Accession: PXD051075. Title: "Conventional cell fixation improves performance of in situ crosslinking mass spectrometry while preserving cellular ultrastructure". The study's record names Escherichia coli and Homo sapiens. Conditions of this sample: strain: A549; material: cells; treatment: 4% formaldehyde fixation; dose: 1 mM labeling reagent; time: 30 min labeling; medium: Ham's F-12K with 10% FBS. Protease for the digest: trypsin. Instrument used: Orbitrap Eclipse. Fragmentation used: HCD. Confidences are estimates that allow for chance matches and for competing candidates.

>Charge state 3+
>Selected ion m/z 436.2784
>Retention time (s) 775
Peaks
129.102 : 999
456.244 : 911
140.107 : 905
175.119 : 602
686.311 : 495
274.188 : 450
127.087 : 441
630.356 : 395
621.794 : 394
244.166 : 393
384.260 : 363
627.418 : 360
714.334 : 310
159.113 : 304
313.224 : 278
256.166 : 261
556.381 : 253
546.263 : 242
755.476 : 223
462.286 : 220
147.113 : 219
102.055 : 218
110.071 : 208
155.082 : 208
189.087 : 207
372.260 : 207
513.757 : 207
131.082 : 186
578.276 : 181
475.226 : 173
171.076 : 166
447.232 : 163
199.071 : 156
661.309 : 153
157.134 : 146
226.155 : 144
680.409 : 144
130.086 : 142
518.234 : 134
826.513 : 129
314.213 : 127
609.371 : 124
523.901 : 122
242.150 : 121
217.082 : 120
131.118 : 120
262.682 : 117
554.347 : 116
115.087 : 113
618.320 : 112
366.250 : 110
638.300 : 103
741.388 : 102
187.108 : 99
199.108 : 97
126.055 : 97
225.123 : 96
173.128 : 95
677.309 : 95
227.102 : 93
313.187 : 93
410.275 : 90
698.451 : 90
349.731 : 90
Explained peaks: 147.113 [y1] | 244.166 [y2] | 372.260 [y3] | 556.381 [y4] | 627.418 [y5] | 314.213 [y5(2+)] | 698.451 [y6] | 349.731 [y6(2+)] | 755.476 [y7] | 826.513 [y8] | 462.286 [y9(2+)] | 554.347 [y10(2+)] | 384.260 [b3] | 609.371 [b6] | 680.409 [b7] | 129.102 [y1-H2O] | 130.086 [y1-NH3] | 226.155 [y2-H2O] | 366.250 [b3-H2O] | 410.275 [int. KK(prop)P]
Best candidate: AKK(prop)PAGAAK(prop)KPK
Confidence: 70%
Also possible: AK(prop)KPAGAAK(prop)KPK, 10%
The site of the modification is ambiguous.
Protein: Histone H1.4 (H1-4, P10412)
Observed mass: 1305.813 Da